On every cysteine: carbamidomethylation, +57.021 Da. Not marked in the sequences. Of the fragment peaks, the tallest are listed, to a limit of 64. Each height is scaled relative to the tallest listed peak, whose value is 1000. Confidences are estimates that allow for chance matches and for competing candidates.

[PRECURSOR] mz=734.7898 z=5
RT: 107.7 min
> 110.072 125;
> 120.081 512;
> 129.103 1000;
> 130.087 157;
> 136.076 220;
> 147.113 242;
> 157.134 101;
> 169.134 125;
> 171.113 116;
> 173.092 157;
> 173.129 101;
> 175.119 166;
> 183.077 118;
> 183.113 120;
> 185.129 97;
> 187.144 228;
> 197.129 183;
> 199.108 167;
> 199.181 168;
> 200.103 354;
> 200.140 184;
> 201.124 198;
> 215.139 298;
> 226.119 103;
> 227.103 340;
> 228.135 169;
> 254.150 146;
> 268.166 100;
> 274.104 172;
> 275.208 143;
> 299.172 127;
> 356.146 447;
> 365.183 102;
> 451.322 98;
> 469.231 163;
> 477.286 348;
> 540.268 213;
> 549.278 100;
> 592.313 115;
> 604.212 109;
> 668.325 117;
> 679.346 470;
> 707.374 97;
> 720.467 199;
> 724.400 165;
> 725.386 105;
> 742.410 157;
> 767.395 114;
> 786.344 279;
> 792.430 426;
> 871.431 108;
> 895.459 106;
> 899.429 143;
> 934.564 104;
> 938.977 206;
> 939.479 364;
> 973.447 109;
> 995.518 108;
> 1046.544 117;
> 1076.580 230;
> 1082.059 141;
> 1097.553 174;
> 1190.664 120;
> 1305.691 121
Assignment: QSKPVTTPEEIAQVATISANGDKDIGNIISDAMKK (confidence 0.90)
Elemental formula: C156H265N43O56S | Mass error: +5.3 ppm | Matched intensity: 47% | Bonds covered: 12 of 34 | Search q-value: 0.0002 | Protein's organism: Mus musculus
Marked peaks:
> 110.072 125 ?;
> 120.081 512 ?;
> 129.103 1000 y1-H2O;
> 130.087 157 y1-NH3;
> 136.076 220 ?;
> 147.113 242 y1;
> 157.134 101 ?;
> 169.134 125 ?;
> 171.113 116 ?;
> 173.092 157 ?;
> 173.129 101 ?;
> 175.119 166 ?;
> 183.077 118 ?;
> 183.113 120 ?;
> 185.129 97 ?;
> 187.144 228 ?;
> 197.129 183 ?;
> 199.108 167 ?;
> 199.181 168 ?;
> 200.103 354 ?;
> 200.140 184 ?;
> 201.124 198 ?;
> 215.139 298 ?;
> 226.119 103 ?;
> 227.103 340 ?;
> 228.135 169 ?;
> 254.150 146 ?;
> 268.166 100 ?;
> 274.104 172 int SDA;
> 275.208 143 y2;
> 299.172 127 int AQV;
> 356.146 447 int PEE;
> 365.183 102 ?;
> 451.322 98 ?;
> 469.231 163 int PEEI;
> 477.286 348 y4;
> 540.268 213 b10-H2O++;
> 549.278 100 b10++;
> 592.313 115 y5;
> 604.212 109 ?;
> 668.325 117 int PEEIAQ;
> 679.346 470 y6;
> 707.374 97 ?;
> 720.467 199 ?;
> 724.400 165 b7-H2O;
> 725.386 105 b7-NH3;
> 742.410 157 b7;
> 767.395 114 ?;
> 786.344 279 ?;
> 792.430 426 y7;
> 871.431 108 ?;
> 895.459 106 y17++;
> 899.429 143 ?;
> 934.564 104 ?;
> 938.977 206 y18++;
> 939.479 364 y18++ 13C;
> 973.447 109 ?;
> 995.518 108 y19++;
> 1046.544 117 ?;
> 1076.580 230 y10;
> 1082.059 141 ?;
> 1097.553 174 b10;
> 1190.664 120 ?;
> 1305.691 121 ?

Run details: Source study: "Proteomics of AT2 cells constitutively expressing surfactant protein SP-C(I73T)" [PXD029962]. organism=Mus musculus. Experimental condition: strain: C57BL/6J; material: isolated lung alveolar type 2 cells; genotype: wild type (WT/CreERT). The digesting enzyme was trypsin. How were the spectra acquired? On Q Exactive HF, using HCD.